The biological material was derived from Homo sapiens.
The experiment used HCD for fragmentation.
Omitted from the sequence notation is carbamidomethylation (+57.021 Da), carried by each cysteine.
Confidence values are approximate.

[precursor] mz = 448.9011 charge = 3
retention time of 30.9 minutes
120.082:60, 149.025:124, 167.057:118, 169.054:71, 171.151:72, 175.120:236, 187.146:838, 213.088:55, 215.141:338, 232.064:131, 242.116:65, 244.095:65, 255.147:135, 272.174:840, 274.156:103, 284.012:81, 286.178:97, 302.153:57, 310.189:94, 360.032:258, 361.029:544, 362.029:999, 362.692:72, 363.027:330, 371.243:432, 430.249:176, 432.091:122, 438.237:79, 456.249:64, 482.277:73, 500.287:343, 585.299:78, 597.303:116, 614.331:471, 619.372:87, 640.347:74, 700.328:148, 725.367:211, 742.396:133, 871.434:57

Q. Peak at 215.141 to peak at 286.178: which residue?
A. Between the peaks lies a gap of 71.037, matching alanine (A), for which the residue mass is 71.037.

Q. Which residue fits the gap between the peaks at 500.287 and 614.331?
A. The spacing comes out at 114.044. That corresponds to asparagine (N), residue mass 114.043.

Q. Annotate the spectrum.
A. 175.120 = y1; 272.174 = y2; 371.243 = y3; 500.287 = y4; 614.331 = y5; 742.396 = y6; 871.434 = y7; 215.141 = b2; 286.178 = b3; 255.147 = y2-NH3; 482.277 = y4-H2O; 597.303 = y5-NH3; 725.367 = y6-NH3; 362.692 = y6-H2O++; 456.249 = b5-H2O; 187.146 = a2; 244.095 = internal NE

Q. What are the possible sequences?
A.
#1 TLASTEQNEVPR (99%)